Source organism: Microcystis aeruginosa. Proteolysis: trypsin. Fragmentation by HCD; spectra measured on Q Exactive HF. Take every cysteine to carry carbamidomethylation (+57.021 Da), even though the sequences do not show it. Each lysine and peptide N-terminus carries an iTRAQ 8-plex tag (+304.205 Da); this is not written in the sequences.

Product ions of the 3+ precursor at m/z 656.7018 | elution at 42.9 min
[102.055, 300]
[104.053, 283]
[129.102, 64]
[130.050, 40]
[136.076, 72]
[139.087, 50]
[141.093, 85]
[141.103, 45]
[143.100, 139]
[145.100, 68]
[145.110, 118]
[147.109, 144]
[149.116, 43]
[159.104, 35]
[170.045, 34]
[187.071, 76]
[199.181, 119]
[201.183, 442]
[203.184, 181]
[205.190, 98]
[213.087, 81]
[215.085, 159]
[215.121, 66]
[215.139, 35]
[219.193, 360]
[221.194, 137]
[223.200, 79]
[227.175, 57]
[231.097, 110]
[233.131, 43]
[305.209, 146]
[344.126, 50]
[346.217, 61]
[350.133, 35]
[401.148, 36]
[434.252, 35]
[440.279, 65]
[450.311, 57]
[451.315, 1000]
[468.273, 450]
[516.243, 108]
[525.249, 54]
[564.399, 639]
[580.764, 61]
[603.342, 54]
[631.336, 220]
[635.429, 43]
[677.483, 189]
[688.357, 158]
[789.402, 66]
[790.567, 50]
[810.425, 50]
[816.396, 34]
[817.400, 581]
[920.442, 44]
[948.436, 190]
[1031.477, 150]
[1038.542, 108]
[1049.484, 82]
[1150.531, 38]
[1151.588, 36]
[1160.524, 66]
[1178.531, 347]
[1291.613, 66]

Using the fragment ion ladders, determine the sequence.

The precursor sits at m/z 656.7018 with charge 3+, so the neutral mass is 1967.084 Da.

The y series goes from the C-terminus, and its starting value is water plus a proton (19.018):
y1 451.315: +432.297 = K(+304.21)
y2 564.399: +113.084 = L/I
y3 677.483: +113.084 = L/I
y4 790.567: +113.084 = L/I
Mass difference, last y ion to MH+: 1177.52 = a gap, not read here

We read the b series from the N-terminus, starting from a proton (1.007):
b1 468.273: +467.266 = Y with the terminal +304.21
b2 631.336: +163.063 = Y
b3 688.357: +57.021 = G
b4 817.400: +129.043 = E
b5 948.436: +131.036 = M
b6 1049.484: +101.048 = T
b7 1178.531: +129.047 = E
b8 1291.613: +113.082 = L/I
Last b -> MH+ - H2O (whole peptide): 658.47 = a gap, not read here

Spectrum assigned to YYGEMTELLLK (calc. 1967.090 Da). Note that the steps do not separate L from I.

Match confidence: 0.99
Peak annotations: y1 451.315 | y2 564.399 | b4 817.400 | b1 468.273 | b7 1178.531 | immonium E 102.055 | immonium M 104.053 | b2 631.336 | b5 948.436 | y3 677.483 | b3 688.357 | b6-H2O 1031.477 | cleaved tag 305.209 | internal LL-CO 199.181 | internal TE 231.097 | b6 1049.484 | internal TE-H2O 213.087 | internal GE 187.071 | immonium Y 136.076 | a4 789.402 | b7-H2O 1160.524 | b8 1291.613 | a1 440.279 | internal LL 227.175 | a2 603.342 | y4 790.567 | a5 920.442 | a7 1150.531 | internal YGE 350.133